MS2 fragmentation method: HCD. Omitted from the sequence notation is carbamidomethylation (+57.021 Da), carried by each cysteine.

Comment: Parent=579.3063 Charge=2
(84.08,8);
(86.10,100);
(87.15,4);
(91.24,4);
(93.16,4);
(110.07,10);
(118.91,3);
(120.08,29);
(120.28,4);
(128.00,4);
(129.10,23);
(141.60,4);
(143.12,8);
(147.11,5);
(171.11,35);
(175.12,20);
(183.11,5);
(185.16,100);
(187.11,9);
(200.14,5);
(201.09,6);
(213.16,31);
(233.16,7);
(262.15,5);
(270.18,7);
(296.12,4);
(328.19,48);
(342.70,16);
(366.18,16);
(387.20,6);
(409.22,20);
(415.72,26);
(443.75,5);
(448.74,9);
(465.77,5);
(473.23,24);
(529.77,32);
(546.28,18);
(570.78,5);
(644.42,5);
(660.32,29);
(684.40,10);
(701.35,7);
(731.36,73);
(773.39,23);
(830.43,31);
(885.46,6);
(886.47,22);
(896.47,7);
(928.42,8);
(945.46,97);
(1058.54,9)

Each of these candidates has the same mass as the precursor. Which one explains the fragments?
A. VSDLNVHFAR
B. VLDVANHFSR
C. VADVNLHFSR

Option B: VLDVANHFSR. b and y ions that find a matching peak: 4 for A, 16 for B and 10 for C.

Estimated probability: 99%
Explained peaks: 86.10 imm(L/I), 110.07 imm(H), 120.08 imm(F), 143.12 internal VA-CO, 171.11 internal VA, 175.12 y1, 185.16 a2, 213.16 b2, 262.15 y2, 328.19 b3, 366.18 y6++, 409.22 y3, 415.72 y7++, 473.23 y8++, 529.77 y9++, 546.28 y4, 660.32 y5, 731.36 y6, 830.43 y7, 896.47 b8, 928.42 y8-NH3, 945.46 y8, 1058.54 y9